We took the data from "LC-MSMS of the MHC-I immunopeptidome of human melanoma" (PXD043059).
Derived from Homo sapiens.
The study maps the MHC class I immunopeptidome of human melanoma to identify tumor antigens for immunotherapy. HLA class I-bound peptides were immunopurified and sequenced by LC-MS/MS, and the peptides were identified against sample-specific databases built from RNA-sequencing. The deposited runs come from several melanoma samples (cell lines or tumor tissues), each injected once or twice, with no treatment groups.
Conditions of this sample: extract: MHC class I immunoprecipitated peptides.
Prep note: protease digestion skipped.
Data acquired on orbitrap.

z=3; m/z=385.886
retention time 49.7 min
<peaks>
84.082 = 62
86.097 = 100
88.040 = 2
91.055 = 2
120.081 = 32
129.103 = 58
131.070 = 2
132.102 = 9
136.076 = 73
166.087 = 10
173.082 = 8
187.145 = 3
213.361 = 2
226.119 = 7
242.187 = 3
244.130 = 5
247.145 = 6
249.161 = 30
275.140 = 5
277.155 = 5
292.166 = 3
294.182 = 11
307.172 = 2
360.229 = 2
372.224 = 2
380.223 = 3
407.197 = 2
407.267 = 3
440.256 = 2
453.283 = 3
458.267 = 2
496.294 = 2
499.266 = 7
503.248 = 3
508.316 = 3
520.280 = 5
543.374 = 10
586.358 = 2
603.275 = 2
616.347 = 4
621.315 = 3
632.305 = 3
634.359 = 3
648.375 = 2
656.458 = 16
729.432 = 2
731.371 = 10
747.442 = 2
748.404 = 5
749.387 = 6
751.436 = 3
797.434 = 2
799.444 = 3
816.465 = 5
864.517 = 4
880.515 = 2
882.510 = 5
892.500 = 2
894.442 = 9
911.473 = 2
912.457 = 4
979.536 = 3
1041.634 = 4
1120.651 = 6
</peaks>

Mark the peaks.
m/z 132.10: y1
m/z 440.26: y7^2+
m/z 277.16: b2
m/z 520.28: b4
m/z 648.38: b5
m/z 747.44: b6
m/z 503.25: b4-NH3
m/z 729.43: b6-H2O
m/z 892.50: b7-H2O
m/z 249.16: a2
m/z 372.22: int(KDK)
m/z 407.20: int(YKD)
m/z 84.08: Imm-K-NH3
m/z 86.10: Imm-L/I
m/z 88.04: Imm-D
m/z 136.08: Imm-Y

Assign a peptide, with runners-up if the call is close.
1) LYKDKVYNI | 95%

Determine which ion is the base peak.
mz=86.097; ion=Imm-L/I; description=the immonium ion of leucine or isoleucine